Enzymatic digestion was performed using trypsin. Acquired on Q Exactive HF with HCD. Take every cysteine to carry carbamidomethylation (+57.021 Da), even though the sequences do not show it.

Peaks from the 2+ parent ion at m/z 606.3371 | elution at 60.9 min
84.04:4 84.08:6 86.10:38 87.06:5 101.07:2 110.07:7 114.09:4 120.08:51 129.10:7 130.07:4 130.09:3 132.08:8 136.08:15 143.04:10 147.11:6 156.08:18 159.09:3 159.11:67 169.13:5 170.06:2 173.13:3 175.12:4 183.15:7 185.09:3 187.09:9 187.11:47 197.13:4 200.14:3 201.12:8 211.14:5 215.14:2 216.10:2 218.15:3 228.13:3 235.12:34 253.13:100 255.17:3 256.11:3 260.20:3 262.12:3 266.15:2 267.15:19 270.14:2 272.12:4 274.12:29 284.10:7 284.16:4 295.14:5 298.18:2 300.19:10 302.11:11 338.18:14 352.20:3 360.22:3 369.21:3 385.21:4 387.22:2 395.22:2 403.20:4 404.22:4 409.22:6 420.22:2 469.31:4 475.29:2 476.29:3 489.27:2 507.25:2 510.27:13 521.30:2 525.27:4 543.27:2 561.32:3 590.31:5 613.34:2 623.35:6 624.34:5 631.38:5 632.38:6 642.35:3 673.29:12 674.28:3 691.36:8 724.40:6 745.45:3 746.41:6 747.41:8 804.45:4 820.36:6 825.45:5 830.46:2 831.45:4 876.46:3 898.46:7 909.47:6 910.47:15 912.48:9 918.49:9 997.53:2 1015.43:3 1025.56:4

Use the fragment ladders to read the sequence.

The precursor's neutral mass is 1210.660 Da, given m/z 606.3371 and charge 2+.

With water plus a proton (19.018) as the starting point, the y ladder from the C-terminus reads:
y1 156.08: +137.06 = H
y2 253.13: +97.05 = P
y3 352.20: +99.07 = V
y4 409.22: +57.02 = G
y5 510.27: +101.05 = T
y6 623.35: +113.08 = L/I
y7 724.40: +101.05 = T
y8 825.45: +101.05 = T
y9 912.48: +87.03 = S
y10 1025.56: +113.08 = L/I
Difference between MH+ and the last y ion: 186.11 = possibly S + V (order not shown)

For the b series, read from the N-terminus and start from a proton (1.007):
b2 187.11: +186.10 = possibly S + V (order not shown)
b3 300.19: +113.08 = L/I
b4 387.22: +87.03 = S

Sequence with mass gaps: [186.10]LSTTLTGVPH. L = Leu or Ile.

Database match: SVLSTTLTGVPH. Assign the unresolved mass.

Gap 186.10 -> SV (186.100)
Peptide mass: 1210.656 Da (calculated).

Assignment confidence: very strong
Fragment annotation:
  156.08 y1
  253.13 y2
  352.20 y3
  409.22 y4
  510.27 y5
  623.35 y6
  724.40 y7
  825.45 y8
  912.48 y9
  1025.56 y10
  187.11 b2
  300.19 b3
  387.22 b4
  235.12 y2-H2O
  404.22 y8-H2O²⁺
  369.21 b4-H2O
  159.11 a2
  169.13 int(VP-CO)
  173.13 int(LS-CO)
  197.13 int(VP)
  201.12 int(LS)
  215.14 int(TL)
  86.10 immonium L/I
  110.07 immonium H